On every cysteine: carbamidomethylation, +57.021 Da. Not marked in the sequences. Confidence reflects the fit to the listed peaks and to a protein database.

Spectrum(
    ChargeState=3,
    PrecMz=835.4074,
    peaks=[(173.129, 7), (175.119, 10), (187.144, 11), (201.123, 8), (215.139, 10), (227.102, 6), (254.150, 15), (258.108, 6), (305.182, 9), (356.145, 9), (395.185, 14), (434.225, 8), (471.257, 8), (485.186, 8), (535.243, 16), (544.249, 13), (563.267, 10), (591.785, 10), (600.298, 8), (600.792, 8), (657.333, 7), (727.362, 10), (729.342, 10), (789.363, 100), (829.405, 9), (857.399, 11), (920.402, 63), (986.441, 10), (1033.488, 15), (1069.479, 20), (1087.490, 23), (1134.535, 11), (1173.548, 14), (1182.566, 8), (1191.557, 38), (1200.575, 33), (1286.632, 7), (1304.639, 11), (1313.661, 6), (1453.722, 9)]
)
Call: KNDIEEQETLLGTIMPEEESAK
P(correct): 99%
Next best: none found
Modified residues: none; Formula: C105H174N26O42S; Monoisotopic mass: 2503.2000 Da; Precursor mass error: +0.2 ppm; Organism: Homo sapiens
Fragment ions: 789.363 [y7], 920.402 [y8], 1191.557 [y11], 1200.575 [b10], 1087.490 [b9], 1069.479 [b9-H2O], 535.243 [b9-H2O^2+], 1033.488 [y9], 395.185 [y7^2+], 1173.548 [y11-H2O], 544.249 [b9^2+], 857.399 [b7], 1304.639 [y12], 1134.535 [y10], 187.144 [internal TL-CO], 729.342 [b6], 591.785 [b10-H2O^2+], 986.441 [b8], 563.267 [y5], 727.362 [b13-H2O^2+], 215.139 [internal TL], 305.182 [y3], 1453.722 [b13-H2O], 829.405 [p-H2O^3+], 356.145 [internal PEE], 600.298 [b5], 201.123 [y2-NH3], 485.186 [internal PEEE], 471.257 [b4], 1182.566 [b10-H2O], 600.792 [b10^2+], 434.225 [y4], 657.333 [b11^2+], 1286.632 [y12-H2O], 258.108 [internal EQ], 227.102 [internal PE], 1313.661 [b11]

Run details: Source species: Homo sapiens. The sample: material: purified recombinant MRN complex with ATM and DNA; strain: Expi293F (expression host); treatment: BS3 crosslinking with 80 bp dsDNA, ATP and ATM; extract: in-gel trypsin digest. Digestion protease: trypsin. The spectra were recorded on Orbitrap Exploris 480. The peak lists were processed by MaxQuant, which moves fragments of known charge to their 1+ m/z.